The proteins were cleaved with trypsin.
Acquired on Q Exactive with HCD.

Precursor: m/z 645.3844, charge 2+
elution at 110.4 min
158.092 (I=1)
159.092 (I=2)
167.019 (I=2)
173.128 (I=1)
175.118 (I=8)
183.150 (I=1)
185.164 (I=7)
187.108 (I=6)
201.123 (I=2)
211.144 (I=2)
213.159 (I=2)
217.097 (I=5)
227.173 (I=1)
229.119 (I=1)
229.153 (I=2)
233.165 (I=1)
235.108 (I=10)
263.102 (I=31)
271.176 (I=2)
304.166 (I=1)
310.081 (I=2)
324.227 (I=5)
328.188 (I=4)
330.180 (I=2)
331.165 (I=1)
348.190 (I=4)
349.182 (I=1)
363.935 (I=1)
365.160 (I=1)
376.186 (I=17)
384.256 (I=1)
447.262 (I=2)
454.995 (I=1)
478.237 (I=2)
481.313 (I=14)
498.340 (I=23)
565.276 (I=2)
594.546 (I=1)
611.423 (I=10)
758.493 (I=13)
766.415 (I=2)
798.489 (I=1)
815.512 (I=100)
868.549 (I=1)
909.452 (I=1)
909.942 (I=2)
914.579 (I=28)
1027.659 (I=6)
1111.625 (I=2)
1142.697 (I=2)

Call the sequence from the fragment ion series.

Precursor record: m/z 645.3844 | charge 2+ | neutral mass 1288.754 Da.

Take water plus a proton (19.018) as the start and read the y series from the C-terminus:
y1 175.118: +156.100 = R
y(n) 498.340: +323.222 = an open gap
y(n) 611.423: +113.083 = L/I
y(n) 758.493: +147.070 = F
y(n) 815.512: +57.019 = G
y(n) 914.579: +99.067 = V
y(n) 1027.659: +113.080 = L/I
y(n) 1142.697: +115.038 = D
Mass difference, last y ion to MH+: 147.06 = F

b ladder (N-terminus first), start = proton (1.007):
b2 263.102: +262.095 = a gap that could be D + F, or M + M
b3 376.186: +113.084 = L/I

That gives FDLVGFL<323.222>R; these steps do not settle the rest. I and L are not distinguished.

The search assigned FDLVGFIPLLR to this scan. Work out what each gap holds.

PLL weighs 323.221, for the gap of 323.222.
The whole peptide comes to 1288.754 Da, against 1288.754 measured.

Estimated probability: 99%
Ion assignments:
mz,ion
158.092,y1-NH3
175.118,y1
183.150,internal IP-CO
185.164,internal LV-CO
201.123,internal DL-CO
211.144,internal IP
213.159,internal LV
227.173,internal LL
229.119,internal DL
235.108,a2
263.102,b2
271.176,y2-NH3
304.166,internal VGF
324.227,internal IPL
328.188,internal DLV
348.190,a3
376.186,b3
384.256,y3-NH3
481.313,y4-NH3
498.340,y4
611.423,y5
758.493,y6
798.489,y7-NH3
815.512,y7
914.579,y8
1027.659,y9
1142.697,y10